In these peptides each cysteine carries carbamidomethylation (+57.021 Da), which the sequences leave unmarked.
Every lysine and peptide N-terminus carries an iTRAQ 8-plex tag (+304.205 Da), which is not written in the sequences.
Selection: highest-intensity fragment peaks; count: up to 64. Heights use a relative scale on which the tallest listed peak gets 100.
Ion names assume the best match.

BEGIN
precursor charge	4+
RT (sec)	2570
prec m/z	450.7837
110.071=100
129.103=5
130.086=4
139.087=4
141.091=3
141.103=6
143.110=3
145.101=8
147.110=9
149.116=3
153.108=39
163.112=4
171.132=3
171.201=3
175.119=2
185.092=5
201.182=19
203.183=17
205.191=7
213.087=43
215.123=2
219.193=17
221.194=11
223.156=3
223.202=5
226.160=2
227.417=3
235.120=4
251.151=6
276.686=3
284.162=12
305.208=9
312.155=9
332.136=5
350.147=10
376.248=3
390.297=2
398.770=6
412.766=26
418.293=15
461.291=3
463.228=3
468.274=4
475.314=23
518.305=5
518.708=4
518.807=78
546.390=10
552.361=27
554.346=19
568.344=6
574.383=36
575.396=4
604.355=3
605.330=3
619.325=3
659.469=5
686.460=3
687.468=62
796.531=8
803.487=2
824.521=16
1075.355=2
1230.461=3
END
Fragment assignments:
226.160	y1^2
552.361	y2
276.686	y2^2
418.293	b1
475.314	b2
574.383	b3
687.468	b4
824.521	b5
412.766	b5^2
461.291	b6^2
518.807	b7^2
568.344	b8^2
390.297	a1
546.390	a3
659.469	a4
796.531	a5
185.092	internal PD-CO
213.087	internal PD
223.156	internal LH-CO
235.120	internal HP
251.151	internal LH
312.155	internal PDV
463.228	internal LHPD
110.071	immonium H
305.208	intact tag
Candidate sequences:
- LGVLHPDVITK	very high
Mods: only the fixed ones; Elemental formula: C69[13C]14H142N20[15N]2O21; Calculated monoisotopic mass: 1799.1130 Da; Matched intensity: 65%; Bonds covered: 10 of 10; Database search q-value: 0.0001; From protein: Phenylalanine--tRNA ligase beta subunit (FARSB, A0A452EKA8); Observed mass: 1799.106 Da

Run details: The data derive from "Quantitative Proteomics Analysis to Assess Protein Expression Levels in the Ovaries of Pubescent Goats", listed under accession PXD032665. Species sampled: Capra hircus. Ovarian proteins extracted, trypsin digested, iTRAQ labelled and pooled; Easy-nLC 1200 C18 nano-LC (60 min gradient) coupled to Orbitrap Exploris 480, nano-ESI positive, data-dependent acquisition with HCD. Conditions of this sample: strain: Anhui white goat; material: ovary; itraq mix: prepubertal and pubertal ovaries. Digestion enzyme: trypsin.